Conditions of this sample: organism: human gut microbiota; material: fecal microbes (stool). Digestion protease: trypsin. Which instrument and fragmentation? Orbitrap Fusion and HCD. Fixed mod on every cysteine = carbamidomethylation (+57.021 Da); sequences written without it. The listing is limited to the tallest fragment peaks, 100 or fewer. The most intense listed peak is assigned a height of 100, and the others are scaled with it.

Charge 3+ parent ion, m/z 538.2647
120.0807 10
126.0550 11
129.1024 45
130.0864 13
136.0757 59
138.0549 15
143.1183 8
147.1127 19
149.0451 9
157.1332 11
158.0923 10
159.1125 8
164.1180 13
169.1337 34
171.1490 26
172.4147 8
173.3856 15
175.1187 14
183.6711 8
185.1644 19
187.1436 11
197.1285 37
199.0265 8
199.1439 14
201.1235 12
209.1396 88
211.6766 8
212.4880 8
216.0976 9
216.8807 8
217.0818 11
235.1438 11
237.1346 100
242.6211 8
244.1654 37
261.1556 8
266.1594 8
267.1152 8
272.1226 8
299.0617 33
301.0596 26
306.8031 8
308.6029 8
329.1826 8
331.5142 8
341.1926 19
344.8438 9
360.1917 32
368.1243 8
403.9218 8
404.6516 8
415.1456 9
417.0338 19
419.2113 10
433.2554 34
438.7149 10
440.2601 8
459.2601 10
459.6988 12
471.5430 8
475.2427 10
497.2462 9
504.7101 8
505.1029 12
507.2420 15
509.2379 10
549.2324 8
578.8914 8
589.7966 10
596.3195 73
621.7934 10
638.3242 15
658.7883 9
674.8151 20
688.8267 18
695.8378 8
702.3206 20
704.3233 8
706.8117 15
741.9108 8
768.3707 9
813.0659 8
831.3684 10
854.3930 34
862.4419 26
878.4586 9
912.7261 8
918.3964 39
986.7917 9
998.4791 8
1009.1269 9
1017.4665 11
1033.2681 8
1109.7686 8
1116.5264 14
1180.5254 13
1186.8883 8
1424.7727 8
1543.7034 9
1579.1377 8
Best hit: HVPVYVSEDM(+15.99)VGHK
Probability correct: 99%
Bonds covered: 9 of 13; Observed mass: 1611.772 Da
Interpreted peaks:
mz,ion
237.1346,b2
209.1396,a2
596.3195,b5
136.0757,imm(Y)
129.1024,y1-H2O
918.3964,y8
433.2554,b4
360.1917,internal PVY
702.3206,y6
341.1926,y3
147.1127,y1
688.8267,y12(2+)
638.3242,y6-CH4SO
1116.5264,y10-CH4SO
130.0864,y1-NH3
1180.5254,y10
459.6988,y8(2+)
1017.4665,y9
509.2379,y9(2+)
831.3684,y7
459.2601,internal VPVY
440.2601,y4
266.1594,y2-H2O